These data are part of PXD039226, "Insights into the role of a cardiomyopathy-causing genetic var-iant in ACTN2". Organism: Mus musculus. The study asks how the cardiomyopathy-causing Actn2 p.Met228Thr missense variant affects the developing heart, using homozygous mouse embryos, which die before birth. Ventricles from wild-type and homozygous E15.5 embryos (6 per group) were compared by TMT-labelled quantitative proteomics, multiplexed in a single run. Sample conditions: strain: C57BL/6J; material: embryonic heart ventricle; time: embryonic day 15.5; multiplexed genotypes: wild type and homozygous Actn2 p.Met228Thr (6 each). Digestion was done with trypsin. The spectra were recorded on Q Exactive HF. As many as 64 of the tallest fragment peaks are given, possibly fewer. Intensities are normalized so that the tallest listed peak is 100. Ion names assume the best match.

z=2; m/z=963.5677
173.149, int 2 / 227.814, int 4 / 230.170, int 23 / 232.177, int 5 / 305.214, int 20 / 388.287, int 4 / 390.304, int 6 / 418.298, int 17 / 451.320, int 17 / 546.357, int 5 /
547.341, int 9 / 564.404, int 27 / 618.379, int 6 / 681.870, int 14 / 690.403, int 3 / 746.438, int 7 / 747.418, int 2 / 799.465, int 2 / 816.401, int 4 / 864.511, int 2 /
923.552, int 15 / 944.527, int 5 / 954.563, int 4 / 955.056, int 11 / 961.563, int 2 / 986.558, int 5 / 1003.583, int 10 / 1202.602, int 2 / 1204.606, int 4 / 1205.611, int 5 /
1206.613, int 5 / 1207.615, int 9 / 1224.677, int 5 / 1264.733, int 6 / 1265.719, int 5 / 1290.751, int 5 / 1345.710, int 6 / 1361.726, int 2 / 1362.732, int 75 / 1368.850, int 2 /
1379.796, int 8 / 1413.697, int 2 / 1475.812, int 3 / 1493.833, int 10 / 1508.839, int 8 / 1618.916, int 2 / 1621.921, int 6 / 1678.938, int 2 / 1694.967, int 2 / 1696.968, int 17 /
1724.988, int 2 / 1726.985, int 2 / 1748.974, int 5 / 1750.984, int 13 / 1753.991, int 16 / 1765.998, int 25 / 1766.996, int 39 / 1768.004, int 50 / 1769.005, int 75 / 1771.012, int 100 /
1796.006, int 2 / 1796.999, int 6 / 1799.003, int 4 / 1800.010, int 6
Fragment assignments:
y1+ +K[TMTpro]	451.320
y2+ +L	564.404
y5+ +PFD	923.552
y9+	1379.796
y9++	690.403
y10+ +E	1508.839
b1+ +[TMTpro]-L	418.298
b2+ +E	547.341
b3+ +A	618.379
b4+ +Q	746.438
b6+ +TR	1003.583
b9+ +PFD	1362.732
b9++	681.870
b10+ +L	1475.812
y8-H2O+	1290.751
b6-NH3+	986.558
b9-NH3+	1345.710
a1+	390.304
p-H2O++	954.563
p-NH3++	955.056
intact tag	305.214
Candidate: [TMTpro]-LEAQTRPFDLK[TMTpro]
Posterior probability: 0.99
Cleavages seen: 7 of 10; Organism: Mus musculus; Precursor neutral mass: 1925.121 Da; Residues the ladder does not order: T5-R6, P7-D9